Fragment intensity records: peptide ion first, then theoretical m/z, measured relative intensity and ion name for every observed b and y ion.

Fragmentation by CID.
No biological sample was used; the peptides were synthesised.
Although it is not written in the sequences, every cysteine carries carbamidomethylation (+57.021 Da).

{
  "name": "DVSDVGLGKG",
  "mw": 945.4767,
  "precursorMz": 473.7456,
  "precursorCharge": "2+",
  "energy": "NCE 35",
  "peaks": [[204.134, 0.020, "y2"], [215.103, 0.350, "b2"], [216.134, 0.030, "y5^2"], [261.156, 0.110, "y3"], [302.135, 0.040, "b3"], [366.698, 0.020, "y8^2"], [374.240, 0.040, "y4"], [416.232, 0.020, "y9^2"], [417.162, 0.080, "b4"], [431.261, 0.210, "y5"], [436.230, 0.120, "b9^2"], [516.230, 0.290, "b5"], [530.330, 0.060, "y6"], [573.251, 0.030, "b6"], [645.357, 0.080, "y7"], [686.336, 0.140, "b7"], [732.389, 1.000, "y8"], [743.357, 0.040, "b8"]]
}

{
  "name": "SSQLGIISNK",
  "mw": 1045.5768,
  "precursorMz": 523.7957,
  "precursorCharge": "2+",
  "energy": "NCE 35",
  "peaks": [[175.071, 0.050, "b2"], [261.156, 0.100, "y2"], [303.130, 0.160, "b3"], [348.188, 0.520, "y3"], [416.214, 0.430, "b4"], [436.764, 0.410, "y8^2"], [461.272, 0.540, "y4"], [473.235, 0.100, "b5"], [480.280, 0.070, "y9^2"], [574.356, 0.150, "y5"], [586.320, 0.330, "b6"], [631.377, 1.000, "y6"], [699.404, 0.310, "b7"], [744.461, 0.410, "y7"], [786.436, 0.070, "b8"], [872.520, 0.100, "y8"], [900.479, 0.030, "b9"]]
}

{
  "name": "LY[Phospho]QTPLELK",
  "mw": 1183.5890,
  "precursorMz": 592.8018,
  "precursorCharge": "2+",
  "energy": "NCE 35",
  "peaks": [[260.197, 0.320, "y2"], [357.121, 0.970, "b2"], [389.239, 0.130, "y3"], [485.180, 0.600, "b3"], [502.324, 0.080, "y4"], [536.260, 0.020, "y8^2"], [586.227, 0.400, "b4"], [599.376, 1.000, "y5"], [683.280, 0.030, "b5"], [700.424, 0.990, "y6"], [796.364, 0.060, "b6"], [828.483, 0.950, "y7"], [925.407, 0.250, "b7"], [1038.491, 0.160, "b8"], [1071.512, 0.240, "y8"]]
}